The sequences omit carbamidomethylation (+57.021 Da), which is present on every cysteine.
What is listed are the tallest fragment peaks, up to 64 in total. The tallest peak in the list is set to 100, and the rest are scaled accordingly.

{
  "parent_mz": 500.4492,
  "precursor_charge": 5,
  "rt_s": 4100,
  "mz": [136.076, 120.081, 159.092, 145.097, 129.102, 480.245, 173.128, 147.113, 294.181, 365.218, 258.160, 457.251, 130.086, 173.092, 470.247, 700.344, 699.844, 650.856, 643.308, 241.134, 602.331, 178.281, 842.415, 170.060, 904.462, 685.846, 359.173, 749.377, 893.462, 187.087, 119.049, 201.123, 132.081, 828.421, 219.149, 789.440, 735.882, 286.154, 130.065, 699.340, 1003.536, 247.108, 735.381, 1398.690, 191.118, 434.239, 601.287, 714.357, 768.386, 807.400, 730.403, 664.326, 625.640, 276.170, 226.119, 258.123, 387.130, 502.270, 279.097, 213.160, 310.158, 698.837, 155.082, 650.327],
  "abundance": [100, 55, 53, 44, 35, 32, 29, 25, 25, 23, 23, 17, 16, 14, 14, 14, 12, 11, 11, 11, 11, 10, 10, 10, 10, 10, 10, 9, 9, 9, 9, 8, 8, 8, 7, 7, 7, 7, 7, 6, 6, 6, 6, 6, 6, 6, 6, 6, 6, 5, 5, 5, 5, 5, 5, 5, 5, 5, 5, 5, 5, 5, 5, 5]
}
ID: TAWVFDDKYKRPGYGAYDAFK
P(correct): 0.90
Modifications: none
Theoretical neutral mass: 2497.2066 Da
Share of listed intensity explained: 58%
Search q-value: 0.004
Taxon: Mus musculus
Fragment annotation: 136.08 is immonium Y | 120.08 is immonium F | 159.09 is immonium W | 145.10 is a2 | 129.10 is y1-H2O | 480.25 is y4 | 147.11 is y1 | 294.18 is y2 | 365.22 is y3 | 258.16 is int(WV-CO) | 130.09 is y1-NH3 | 173.09 is b2 | 643.31 is y5 | 359.17 is b3 | 286.15 is int(WV) | 768.39 is y13^2 | 276.17 is y2-H2O | 258.12 is int(AW) | 279.10 is int(YD) | 155.08 is b2-H2O
Looks chimeric with: SIPSLVDGFKPGQR, 3+, precursor 500.94. Ions: 201.12 is b2 | 457.25 is y4 | 789.44 is y7 | 904.46 is y8 | 1003.54 is y9

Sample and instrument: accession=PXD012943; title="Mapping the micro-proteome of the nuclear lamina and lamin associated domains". The specimen is from Mus musculus. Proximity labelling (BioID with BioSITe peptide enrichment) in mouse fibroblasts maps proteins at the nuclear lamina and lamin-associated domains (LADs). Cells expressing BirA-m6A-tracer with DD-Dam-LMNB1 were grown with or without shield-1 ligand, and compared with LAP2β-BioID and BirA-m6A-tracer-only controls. Enzyme: trypsin. Spectra were acquired by HCD fragmentation; the instrument was LTQ Orbitrap.